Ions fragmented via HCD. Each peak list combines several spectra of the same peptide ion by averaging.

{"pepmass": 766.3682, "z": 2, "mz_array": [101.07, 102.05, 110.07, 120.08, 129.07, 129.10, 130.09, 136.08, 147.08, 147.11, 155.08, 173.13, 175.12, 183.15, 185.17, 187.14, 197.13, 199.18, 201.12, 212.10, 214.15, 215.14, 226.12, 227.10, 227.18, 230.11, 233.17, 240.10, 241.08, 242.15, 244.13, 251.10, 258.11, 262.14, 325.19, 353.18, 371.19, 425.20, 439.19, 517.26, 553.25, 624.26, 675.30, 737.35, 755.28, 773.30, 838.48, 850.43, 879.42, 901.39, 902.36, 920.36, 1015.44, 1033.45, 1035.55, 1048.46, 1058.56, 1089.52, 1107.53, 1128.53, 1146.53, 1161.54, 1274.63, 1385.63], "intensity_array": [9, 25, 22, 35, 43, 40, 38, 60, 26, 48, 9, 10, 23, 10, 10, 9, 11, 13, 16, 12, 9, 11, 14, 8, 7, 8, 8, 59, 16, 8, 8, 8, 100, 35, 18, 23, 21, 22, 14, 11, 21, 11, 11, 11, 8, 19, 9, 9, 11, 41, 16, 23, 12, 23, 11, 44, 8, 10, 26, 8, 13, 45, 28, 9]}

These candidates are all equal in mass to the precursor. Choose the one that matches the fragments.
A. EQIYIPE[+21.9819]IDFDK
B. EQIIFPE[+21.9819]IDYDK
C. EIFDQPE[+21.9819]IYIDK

Chosen: B (EQIIFPE[+21.9819]IDYDK). Matching b and y ions: 7 for A, 12 for B and 3 for C.

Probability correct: 99%
Fragment annotation:
ion	m/z
b2	258.11
imm. Y	136.08
b2-H2O	240.10
y1	147.11
y9	1161.54
y8	1048.46
y7	901.39
y1-H2O	129.10
y1-NH3	130.09
imm. F	120.08
y2	262.14
y10	1274.63
b9	1107.53
a1	102.05
b3-H2O	353.18
y3	425.20
b3	371.19
b2-NH3	241.08
internal-II-CO	199.18
b7	879.42
b9-H2O	1089.52
imm. Q	101.07
internal-QI-CO	214.15
b11	1385.63
a2	230.11
y2-H2O	244.13
internal-QI	242.15
internal-PE[+21.9819]IDYD	755.28
internal-II	227.18